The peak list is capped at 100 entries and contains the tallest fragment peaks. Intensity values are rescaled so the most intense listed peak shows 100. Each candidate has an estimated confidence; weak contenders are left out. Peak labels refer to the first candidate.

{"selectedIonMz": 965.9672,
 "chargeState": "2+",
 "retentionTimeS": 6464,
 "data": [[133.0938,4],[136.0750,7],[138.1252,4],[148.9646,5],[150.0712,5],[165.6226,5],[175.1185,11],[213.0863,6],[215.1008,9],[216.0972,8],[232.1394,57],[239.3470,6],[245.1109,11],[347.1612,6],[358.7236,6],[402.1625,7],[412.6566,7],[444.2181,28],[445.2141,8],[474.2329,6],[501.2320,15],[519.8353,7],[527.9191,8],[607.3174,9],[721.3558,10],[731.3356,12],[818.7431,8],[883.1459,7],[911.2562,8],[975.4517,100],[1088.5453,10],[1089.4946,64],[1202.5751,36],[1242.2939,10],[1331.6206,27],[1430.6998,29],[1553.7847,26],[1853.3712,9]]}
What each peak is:
ion	m/z
y1	175.1185
internal-PD	213.0863
b2	215.1008
internal-SQ	216.0972
y2	232.1394
y3	347.1612
internal-DASQ	402.1625
y4	444.2181
b5	501.2320
y7	731.3356
y9	975.4517
y10	1089.4946
y11	1202.5751
y12	1331.6206
y13	1430.6998
Assignment: VDASQVEINPFGETPDGR, probability 0.90
Modifications: none
Molecular formula: C82H127N23O31
Monoisotopic mass: 1929.9068 Da
Matched intensity: 69%
Bonds covered: 11 of 17
Protein: Succinate--CoA ligase [GDP-forming] subunit beta, mitochondrial (MEDL_56265, A0A8S3UPA7)
Location: 230-247
Species: Mytilus edulis
Measured neutral mass: 1929.920 Da

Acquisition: Organism: Mytilus edulis. Sample details: material: digestive gland mitochondria; extract: phosphoprotein enrichment; treatment: hypoxia-reoxygenation (10 min anoxia, 15 min reoxygenation). The sample was digested using trypsin. The mass spectrometer used for acquisition was Q Exactive.